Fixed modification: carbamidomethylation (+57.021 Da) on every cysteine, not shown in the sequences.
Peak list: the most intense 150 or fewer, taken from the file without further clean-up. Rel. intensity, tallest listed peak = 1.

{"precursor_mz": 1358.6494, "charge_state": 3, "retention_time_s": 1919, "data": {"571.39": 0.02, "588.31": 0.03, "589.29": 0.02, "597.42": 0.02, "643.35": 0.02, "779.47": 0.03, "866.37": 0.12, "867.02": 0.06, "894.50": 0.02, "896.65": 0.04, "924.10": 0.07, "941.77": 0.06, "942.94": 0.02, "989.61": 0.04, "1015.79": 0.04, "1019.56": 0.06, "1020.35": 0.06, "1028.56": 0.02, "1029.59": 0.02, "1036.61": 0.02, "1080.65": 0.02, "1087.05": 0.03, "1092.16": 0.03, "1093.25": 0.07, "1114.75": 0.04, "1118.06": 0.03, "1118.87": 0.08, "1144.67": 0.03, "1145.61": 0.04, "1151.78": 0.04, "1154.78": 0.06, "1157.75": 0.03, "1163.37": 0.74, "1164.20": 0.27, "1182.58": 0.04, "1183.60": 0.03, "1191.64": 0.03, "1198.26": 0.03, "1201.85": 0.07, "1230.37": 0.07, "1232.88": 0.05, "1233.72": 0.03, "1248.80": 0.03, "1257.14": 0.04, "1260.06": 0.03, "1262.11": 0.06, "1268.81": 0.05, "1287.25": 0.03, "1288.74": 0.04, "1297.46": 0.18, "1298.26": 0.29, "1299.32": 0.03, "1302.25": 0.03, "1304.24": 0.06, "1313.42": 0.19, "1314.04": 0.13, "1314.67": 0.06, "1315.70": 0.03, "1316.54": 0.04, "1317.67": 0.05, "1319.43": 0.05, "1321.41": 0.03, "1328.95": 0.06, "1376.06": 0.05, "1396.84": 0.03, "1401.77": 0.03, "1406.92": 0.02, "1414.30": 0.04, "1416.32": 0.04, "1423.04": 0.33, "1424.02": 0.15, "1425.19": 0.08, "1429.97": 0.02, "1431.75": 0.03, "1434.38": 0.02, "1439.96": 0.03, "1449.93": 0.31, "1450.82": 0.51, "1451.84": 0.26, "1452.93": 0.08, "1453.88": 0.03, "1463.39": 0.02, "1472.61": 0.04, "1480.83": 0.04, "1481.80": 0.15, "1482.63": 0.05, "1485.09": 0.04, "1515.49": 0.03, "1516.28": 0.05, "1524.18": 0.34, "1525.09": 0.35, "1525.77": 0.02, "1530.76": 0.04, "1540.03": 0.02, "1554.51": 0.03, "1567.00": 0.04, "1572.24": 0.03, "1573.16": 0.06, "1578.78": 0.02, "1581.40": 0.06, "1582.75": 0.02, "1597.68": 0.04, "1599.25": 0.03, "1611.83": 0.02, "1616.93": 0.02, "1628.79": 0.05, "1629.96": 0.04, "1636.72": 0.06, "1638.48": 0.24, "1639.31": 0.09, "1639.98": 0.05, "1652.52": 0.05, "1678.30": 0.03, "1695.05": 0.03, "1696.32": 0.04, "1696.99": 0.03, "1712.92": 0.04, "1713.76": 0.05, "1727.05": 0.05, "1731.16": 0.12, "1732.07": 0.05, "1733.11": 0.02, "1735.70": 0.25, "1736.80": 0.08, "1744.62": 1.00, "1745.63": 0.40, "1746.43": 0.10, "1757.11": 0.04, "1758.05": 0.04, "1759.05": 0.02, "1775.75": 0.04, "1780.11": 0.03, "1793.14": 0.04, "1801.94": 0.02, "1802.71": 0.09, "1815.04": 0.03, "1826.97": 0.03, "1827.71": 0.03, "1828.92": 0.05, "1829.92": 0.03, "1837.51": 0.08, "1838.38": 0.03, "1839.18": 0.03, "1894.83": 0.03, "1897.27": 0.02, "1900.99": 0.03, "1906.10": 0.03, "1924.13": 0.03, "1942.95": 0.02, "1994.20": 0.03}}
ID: LCQADPDLDSDK(+8)DETGAYLIDR(+10)DPTYFGPVLNYLR(+10) (confidence 0.80)
Assignments:
m/z 588.31: b5
m/z 866.37: y14++
m/z 941.77: y8
m/z 942.94: y8 isotope
m/z 1028.56: b9
m/z 1163.37: y30+++
m/z 1297.46: y22++
m/z 1313.42: b23++
m/z 1423.04: y24++
m/z 1449.93: y12
m/z 1481.80: b13
m/z 1482.63: b13 isotope
m/z 1524.18: y26++
m/z 1731.16: y14
m/z 1732.07: y14 isotope

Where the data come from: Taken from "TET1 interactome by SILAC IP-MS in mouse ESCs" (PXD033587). Organism: Mus musculus. The peptides come from proteins digested with trypsin. The peptide ions were fragmented by CID; the mass spectrometer was LTQ Orbitrap Velos. Fragment masses are of low resolution, good to about 0.5 m/z.